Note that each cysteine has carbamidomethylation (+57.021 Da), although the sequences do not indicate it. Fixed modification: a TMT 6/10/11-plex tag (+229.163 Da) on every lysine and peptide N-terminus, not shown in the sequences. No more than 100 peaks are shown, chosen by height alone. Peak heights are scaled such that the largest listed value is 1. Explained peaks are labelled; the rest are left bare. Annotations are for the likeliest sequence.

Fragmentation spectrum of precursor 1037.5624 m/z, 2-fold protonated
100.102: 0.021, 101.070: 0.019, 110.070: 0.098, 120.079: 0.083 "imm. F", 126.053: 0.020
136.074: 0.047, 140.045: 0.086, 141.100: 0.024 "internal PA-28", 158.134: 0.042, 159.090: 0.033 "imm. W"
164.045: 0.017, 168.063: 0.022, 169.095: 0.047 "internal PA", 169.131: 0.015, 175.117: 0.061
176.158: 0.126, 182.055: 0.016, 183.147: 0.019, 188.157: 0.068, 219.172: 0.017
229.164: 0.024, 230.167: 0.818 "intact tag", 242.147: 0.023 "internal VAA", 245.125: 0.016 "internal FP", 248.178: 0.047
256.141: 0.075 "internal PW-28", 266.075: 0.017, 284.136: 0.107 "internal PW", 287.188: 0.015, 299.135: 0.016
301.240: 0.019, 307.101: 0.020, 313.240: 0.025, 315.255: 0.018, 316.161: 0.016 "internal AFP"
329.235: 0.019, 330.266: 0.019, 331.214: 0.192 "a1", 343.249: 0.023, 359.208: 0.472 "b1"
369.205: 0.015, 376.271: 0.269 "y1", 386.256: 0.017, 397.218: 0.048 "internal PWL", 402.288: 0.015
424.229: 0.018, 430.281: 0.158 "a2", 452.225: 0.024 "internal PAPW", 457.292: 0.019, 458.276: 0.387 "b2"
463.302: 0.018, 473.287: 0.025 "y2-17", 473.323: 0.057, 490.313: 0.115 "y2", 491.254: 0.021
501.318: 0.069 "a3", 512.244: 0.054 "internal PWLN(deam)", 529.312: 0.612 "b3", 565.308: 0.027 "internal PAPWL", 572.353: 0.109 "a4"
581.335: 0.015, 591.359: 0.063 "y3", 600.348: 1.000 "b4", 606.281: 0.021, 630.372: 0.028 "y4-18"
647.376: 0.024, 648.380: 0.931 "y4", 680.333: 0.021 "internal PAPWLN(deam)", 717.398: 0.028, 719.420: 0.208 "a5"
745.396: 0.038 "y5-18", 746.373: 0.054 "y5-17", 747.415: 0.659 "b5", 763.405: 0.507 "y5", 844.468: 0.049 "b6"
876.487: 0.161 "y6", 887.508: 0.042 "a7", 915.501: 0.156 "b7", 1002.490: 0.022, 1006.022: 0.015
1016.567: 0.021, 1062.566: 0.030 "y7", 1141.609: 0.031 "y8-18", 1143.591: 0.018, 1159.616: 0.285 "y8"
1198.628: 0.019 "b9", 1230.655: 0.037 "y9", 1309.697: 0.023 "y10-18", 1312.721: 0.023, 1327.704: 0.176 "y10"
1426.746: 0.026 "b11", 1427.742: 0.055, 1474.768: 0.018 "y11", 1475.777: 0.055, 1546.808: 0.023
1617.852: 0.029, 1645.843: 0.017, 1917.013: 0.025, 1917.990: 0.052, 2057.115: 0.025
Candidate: EVAAFPAPWLN(deam)GTNK
Estimated probability: 0.99
Mods: deamidation on N11
Elemental formula: C91[13C]8H150N20[15N]2O26
Precursor mass error: -9.6 ppm
Explained intensity: 84%
Bonds covered: 14 of 14
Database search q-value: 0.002
Source protein: glycine dehydrogenase (aminomethyl-transferring) (NEMVEDRAFT_v1g173380, A7SR35)
Position in protein: 519-533
Measured neutral mass: 2073.110 Da

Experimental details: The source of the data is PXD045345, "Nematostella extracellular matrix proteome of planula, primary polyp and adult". The sample is from Nematostella vectensis. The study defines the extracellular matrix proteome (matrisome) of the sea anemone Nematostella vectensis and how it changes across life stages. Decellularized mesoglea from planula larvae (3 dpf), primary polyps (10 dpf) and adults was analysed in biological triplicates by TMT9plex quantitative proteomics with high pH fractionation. Conditions of this sample: material: decellularized mesoglea (extracellular matrix). Digestion enzyme: trypsin. Acquisition was done on Q Exactive.